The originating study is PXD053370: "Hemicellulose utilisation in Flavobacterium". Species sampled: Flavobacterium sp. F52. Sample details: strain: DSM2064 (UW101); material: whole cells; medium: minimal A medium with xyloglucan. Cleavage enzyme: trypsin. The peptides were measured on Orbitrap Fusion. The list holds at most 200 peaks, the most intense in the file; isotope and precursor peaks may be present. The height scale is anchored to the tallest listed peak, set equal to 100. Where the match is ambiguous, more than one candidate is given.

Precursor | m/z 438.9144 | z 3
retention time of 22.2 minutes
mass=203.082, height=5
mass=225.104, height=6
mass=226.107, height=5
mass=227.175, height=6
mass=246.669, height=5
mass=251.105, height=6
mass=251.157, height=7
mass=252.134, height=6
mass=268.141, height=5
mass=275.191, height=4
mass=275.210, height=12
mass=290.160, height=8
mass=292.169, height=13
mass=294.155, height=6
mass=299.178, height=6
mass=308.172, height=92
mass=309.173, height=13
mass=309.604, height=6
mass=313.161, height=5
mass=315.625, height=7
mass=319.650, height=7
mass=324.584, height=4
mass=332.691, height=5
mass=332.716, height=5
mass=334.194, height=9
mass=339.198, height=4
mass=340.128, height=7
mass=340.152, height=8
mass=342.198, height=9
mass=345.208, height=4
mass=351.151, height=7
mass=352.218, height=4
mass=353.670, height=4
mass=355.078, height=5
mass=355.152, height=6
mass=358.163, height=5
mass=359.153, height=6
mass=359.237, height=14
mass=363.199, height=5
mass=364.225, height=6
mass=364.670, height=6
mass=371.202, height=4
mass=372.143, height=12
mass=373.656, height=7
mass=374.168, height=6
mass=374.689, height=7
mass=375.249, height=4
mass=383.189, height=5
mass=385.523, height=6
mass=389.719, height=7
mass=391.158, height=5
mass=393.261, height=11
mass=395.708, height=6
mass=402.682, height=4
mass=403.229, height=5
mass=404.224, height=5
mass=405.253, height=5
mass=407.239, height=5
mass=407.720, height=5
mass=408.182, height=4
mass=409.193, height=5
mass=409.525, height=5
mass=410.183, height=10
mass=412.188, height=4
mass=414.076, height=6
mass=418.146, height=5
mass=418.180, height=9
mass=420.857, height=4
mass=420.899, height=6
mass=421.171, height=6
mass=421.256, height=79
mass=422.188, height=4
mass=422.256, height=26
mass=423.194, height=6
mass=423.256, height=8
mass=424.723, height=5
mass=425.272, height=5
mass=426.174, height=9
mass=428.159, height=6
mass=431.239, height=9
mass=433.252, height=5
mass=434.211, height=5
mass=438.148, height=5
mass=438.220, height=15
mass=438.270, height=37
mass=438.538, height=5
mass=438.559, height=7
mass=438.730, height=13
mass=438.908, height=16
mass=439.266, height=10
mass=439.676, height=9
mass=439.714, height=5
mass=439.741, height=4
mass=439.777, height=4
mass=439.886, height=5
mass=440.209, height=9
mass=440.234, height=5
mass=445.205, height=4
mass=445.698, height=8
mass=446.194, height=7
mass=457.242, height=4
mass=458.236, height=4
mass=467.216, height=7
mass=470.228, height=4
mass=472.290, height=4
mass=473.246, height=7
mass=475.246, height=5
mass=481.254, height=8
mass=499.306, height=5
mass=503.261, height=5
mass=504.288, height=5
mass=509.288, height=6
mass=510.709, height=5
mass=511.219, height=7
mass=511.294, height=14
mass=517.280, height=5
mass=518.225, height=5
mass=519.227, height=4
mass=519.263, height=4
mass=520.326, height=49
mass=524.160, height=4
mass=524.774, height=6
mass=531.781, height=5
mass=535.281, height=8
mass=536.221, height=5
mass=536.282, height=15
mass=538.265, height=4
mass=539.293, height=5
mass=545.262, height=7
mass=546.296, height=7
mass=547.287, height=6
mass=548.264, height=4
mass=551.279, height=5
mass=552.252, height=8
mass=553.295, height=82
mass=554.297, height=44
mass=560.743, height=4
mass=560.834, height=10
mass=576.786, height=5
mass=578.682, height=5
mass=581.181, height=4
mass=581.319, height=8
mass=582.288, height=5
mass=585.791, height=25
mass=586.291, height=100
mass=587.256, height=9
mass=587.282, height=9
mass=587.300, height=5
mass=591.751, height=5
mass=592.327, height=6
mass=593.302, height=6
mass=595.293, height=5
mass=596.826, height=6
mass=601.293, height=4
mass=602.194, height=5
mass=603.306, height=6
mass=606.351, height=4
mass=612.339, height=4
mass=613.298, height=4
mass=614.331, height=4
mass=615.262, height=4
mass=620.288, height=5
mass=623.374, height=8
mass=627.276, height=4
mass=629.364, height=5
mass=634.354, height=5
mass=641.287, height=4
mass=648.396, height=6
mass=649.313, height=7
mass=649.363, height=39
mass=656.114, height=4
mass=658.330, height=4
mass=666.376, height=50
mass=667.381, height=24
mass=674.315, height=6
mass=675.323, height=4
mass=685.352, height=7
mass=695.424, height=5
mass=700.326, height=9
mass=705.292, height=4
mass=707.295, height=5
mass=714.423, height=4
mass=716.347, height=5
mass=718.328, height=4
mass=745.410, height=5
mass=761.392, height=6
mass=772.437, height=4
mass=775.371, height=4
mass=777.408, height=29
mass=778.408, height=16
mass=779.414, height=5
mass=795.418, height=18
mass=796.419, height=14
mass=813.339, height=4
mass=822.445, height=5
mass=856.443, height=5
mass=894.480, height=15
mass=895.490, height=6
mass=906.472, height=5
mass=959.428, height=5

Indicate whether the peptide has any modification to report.
No, none.

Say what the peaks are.
b3 (308.172) | y4 (553.295) | b4 (421.256) | y5 (666.376) | b5 (520.326) | y4 isotope (554.297) | b6 (649.363) | y6-H2O (777.408) | b4 isotope (422.256) | y5 isotope (667.381) | y6 (795.418) | y6-H2O isotope (778.408) | y7 (894.480) | y4-NH3 (536.282) | y6 isotope (796.419) | b3 isotope (309.173) | y2 (275.210) | a4 (393.261) | y9++ (560.834) | b3-H2O (290.160) | b4 2nd isotope (423.256) | y4-H2O (535.281) | y7 isotope (895.490) | internal II (227.175) | y10++ (629.364) | y8++ (504.288) | y6-H2O 2nd isotope (779.414)

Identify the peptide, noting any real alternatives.
GHIIVELDYKK (prob. 90%)

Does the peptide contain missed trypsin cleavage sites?
1 left uncut: after K10.